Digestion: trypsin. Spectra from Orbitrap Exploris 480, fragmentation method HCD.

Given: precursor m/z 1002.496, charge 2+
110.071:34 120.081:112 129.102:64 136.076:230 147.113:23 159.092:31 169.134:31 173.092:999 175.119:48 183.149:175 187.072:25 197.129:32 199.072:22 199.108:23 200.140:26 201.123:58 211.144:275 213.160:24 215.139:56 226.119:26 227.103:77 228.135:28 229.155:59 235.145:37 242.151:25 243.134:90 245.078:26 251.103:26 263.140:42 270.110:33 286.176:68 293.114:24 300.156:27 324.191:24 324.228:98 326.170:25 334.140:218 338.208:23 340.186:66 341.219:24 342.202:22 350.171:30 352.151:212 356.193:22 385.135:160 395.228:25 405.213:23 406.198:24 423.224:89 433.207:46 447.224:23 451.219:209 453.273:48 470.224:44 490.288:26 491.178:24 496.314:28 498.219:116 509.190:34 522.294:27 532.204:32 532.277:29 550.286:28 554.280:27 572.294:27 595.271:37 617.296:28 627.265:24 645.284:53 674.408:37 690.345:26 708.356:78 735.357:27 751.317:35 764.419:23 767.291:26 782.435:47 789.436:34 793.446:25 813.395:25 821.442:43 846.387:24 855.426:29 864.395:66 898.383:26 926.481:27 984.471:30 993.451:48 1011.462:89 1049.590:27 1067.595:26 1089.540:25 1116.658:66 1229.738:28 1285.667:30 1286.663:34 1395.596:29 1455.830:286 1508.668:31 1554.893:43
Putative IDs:
- ELLSEYEFPGDDIPIIPG, probability 99%
Monoisotopic mass: 2002.9775 Da
Explained intensity: 40%
Bonds covered: 9 of 17
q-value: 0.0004
Observed mass: 2002.977 Da
Specificity: one end was not made by the enzyme
Order not shown by the fragments: E1-L2, L3-E5, P9-D12, P14-I15, P17-G18
Peak assignments:
- 120.081: immonium F
- 136.076: immonium Y
- 173.092: y2+
- 215.139: a2+
- 243.134: b2+
- 270.110: internal-PGD
- 286.176: y3+
- 324.228: internal-IPI
- 326.170: internal-DIP
- 338.208: b3-H2O+
- 385.135: internal-PGDD
- 496.314: y5+
- 498.219: internal-PGDDI
- 509.190: internal-SEYE
- 554.280: b5-H2O+
- 572.294: b5+
- 595.271: internal-PGDDIP
- 735.357: b6+
- 821.442: y8-H2O+
- 846.387: b7-H2O+
- 864.395: b7+
- 993.451: b8-H2O+
- 1011.462: b8+
- 1395.596: b12+
- 1508.668: b13+